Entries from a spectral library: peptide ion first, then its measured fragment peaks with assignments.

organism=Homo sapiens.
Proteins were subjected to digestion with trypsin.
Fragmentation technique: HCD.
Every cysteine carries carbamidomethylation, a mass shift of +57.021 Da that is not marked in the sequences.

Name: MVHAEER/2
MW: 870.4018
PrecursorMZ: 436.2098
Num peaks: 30
110.072 269 immonium H
149.024 20
158.101 107
166.062 12
174.066 19
175.119 113 y1+
181.109 37 int HA-CO
203.122 330 a2+
209.104 88 int HA
231.116 45 b2+
237.135 46 int VH
269.125 20
287.137 10 y2-NH3+
304.162 208 y2+
320.138 31 int HAE-H2O
321.154 999 y5++
324.188 10
338.145 23 int HAE
350.166 49 b3-H2O+
368.176 108 b3+
370.689 92 y6++
375.681 12
418.693 43
433.204 108 y3+
467.190 22 int HAEE
487.217 11 y4-NH3+
504.243 510 y4+
624.279 23 y5-NH3+
641.302 518 y5+
740.368 79 y6+
ID confidence: 0.99

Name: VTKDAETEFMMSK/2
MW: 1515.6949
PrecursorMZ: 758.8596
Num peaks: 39
120.082 47 immonium F
122.974 31
128.109 65
129.103 999 y1-H2O+
130.087 72 y1-NH3+
147.114 97 y1+
150.795 37
152.542 34
159.078 57 int DA-CO
173.130 89 a2+
182.714 42
187.072 48 int DA
192.731 36
201.125 69 b2+
204.766 47
212.140 68 int TK-H2O
216.135 76 y2-H2O+
226.120 65
227.106 55
230.152 251 int TK
234.146 335 y2+
244.131 80 int KD
298.496 46
299.062 67
342.135 63
365.188 282 y3+
377.951 59
439.475 126
496.230 316 y4+
572.356 632
643.298 212 y5+
731.336 124
772.342 212 y6+
873.383 219 y7+
874.416 78 b8+
1002.438 92 y8+
1073.468 304 y9+
1188.497 569 y10+
1190.520 83
ID confidence: 0.99

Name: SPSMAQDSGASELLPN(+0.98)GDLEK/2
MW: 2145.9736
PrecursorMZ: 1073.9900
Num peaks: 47
129.102 14 y1-H2O+
147.112 15 y1+
153.280 10
157.097 21 a2+
185.092 26 b2+
201.364 11
228.919 12
254.112 31 b3-H2O+
272.124 27 b3+
357.157 16
375.171 19 a4+
389.237 23 y3+
403.164 25 b4+
456.191 26 b5-H2O+
474.199 94 b5+
491.225 22
498.221 16
561.285 140 y5+
584.246 29 b6-H2O+
602.259 29 b6+
627.263 29 int PN(+0.98)GDLE
676.310 20 y6+
717.286 84 b7+
718.949 17
755.353 33 y7-H2O+
773.366 999 y7+
804.313 35 b8+
886.446 196 y8+
916.434 69
932.378 26 b10+
948.429 60
948.947 23
999.524 71 y9+
1064.979 23 precursor-H2O++
1128.572 30 y10+
1148.447 23 b12+
1149.432 20
1215.601 103 y11+
1256.036 20
1261.533 30 b13+
1343.667 71 y13+
1356.610 24 b14-H2O+
1374.609 107 b14+
1430.711 114 y14+
1545.717 69 y15+
1673.768 23 y16+
1850.099 23
ID confidence: 0.99